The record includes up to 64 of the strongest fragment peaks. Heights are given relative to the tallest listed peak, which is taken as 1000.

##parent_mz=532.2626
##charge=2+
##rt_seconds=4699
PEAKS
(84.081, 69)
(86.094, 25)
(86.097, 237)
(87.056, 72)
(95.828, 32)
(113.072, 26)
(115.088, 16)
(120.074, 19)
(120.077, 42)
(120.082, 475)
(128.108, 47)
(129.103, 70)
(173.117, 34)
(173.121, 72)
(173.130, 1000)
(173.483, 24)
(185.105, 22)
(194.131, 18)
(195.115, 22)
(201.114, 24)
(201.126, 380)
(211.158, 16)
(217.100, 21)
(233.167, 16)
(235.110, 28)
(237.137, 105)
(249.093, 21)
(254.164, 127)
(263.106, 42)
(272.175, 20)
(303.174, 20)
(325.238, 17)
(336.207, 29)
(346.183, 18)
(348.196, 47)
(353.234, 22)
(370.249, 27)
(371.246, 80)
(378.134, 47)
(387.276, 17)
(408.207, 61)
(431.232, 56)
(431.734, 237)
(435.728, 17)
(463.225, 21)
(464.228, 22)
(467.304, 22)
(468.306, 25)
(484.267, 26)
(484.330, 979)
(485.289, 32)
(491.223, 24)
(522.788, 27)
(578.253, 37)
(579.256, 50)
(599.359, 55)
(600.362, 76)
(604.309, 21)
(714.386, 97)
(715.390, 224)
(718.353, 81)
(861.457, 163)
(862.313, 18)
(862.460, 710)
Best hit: TM[Oxidation]IEINPMV (confidence 0.90)
Modified residues: oxidation on M2; Precursor error: +1.6 ppm; Bond coverage: 4 of 8; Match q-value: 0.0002; Precursor neutral mass: 1062.511 Da; Stretches of unproven order: T1-M2, I3-E4, P7-V9
Peak assignments:
346.183 y3
249.093 b2
491.223 b4
604.309 b5
718.353 b6
86.097 imm(L/I)
87.056 imm(N)
Likely co-fragmented peptide: SLFDDPRVL (2+), giving b2 201.126, b3 348.196, y3 387.276, b4 463.225, y4 484.330, b5 578.253, y5 599.359, y6 714.386, y7 861.457

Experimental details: Sample source (organism): Homo sapiens. A protease was not used on the sample before the peptides were measured. The instrument in this experiment was Orbitrap Fusion; ions were fragmented by HCD.